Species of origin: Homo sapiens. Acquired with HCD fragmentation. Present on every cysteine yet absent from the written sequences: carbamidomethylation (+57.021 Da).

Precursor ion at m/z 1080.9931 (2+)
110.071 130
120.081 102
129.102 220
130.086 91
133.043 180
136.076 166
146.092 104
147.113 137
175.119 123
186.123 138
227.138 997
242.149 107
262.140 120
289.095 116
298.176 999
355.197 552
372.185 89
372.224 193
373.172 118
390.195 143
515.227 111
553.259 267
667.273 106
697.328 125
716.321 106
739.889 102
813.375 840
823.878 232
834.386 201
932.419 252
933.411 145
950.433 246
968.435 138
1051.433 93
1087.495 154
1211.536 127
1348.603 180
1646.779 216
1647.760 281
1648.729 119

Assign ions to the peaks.
y1+ +K = 147.113, y2+ +D = 262.140, y3+ +Q = 390.195, y4+ +Y = 553.259, y5+ +Y = 716.321, y6+ +P = 813.375, y7+ +H = 950.433, y8+ +H = 1087.495, y13++ = 823.878, y15++ +GC = 932.419, b2+ +(ac)-AL = 227.138, b3+ +A = 298.176, b4+ +G = 355.197, b5+ +C = 515.227, b11+ = 1211.536, b12+ +H = 1348.603, y1-H2O+ = 129.102, y1-NH3+ = 130.086, y3-H2O+ = 372.185, y3-NH3+ = 373.172, y7-NH3+ = 933.411, int. LAG = 242.149, int. AGC = 289.095, int. PYYQD = 667.273, int. PDSFLH = 697.328, imm(H) = 110.071, imm(F) = 120.081, imm(C(cam)) = 133.043, imm(Y) = 136.076

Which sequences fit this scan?
(ac)-ALAGCPDSFLHHPYYQDK
Estimated confidence: confident
Runners-up: none

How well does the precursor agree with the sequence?
Calculated m/z: 1080.9940; error: -0.8 ppm.

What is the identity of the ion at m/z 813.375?
m/z 813.375 is assigned as y6+, that is, the last 6 residues (PYYQDK), charge 1+.

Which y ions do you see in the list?
y1, y2, y3, y4, y5, y6, y7, y8, y13 and y15.